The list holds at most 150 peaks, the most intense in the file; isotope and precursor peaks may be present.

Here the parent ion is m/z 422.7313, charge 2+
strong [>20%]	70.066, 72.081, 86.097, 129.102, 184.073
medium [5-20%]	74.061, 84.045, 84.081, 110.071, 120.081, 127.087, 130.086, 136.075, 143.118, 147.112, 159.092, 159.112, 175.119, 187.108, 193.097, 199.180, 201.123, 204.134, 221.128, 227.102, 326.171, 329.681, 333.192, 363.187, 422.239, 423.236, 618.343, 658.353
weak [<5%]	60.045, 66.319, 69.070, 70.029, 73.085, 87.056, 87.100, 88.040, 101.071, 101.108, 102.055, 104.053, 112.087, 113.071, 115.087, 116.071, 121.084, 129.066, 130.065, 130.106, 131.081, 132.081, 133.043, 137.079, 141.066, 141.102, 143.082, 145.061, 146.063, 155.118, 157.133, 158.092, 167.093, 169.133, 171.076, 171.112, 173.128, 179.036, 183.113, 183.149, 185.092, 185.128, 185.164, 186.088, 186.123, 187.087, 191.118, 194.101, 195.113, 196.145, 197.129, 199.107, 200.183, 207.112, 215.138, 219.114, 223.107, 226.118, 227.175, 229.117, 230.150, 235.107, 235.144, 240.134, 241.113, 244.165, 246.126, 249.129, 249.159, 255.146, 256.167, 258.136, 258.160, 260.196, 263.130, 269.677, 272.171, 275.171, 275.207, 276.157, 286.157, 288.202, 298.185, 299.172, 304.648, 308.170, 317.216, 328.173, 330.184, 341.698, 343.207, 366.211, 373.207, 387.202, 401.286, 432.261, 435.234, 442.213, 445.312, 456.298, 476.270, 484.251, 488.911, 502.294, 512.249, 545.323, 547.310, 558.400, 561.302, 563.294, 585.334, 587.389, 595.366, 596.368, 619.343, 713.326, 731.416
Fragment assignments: 60.045 -> imm(S) | 70.066 -> imm(P) | 72.081 -> imm(V) | 73.085 -> imm(V) M+1 | 84.045 -> imm(E-H2O) | 84.081 -> imm(K-NH3) | 101.108 -> imm(K) | 102.055 -> imm(E) | 129.102 -> y1-H2O | 130.086 -> y1-NH3 | 130.106 -> y1-H2O M+1 | 147.112 -> y1 | 159.092 -> imm(W) | 159.112 -> a2 | 187.108 -> b2 | 256.167 -> a3 | 326.171 -> PEV internal | 329.681 -> y5^2 | 330.184 -> y5^2 M+1 | 333.192 -> y2 | 432.261 -> y3 | 512.249 -> PEVW internal | 561.302 -> y4 | 658.353 -> y5
Potential peptides:
* VSPEVWK (moderate, 70%)

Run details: Origin (species): Mus musculus. The sample: genotype: wild type. Proteolytic enzyme: trypsin. MS instrument: Q Exactive Plus | fragmentation: HCD.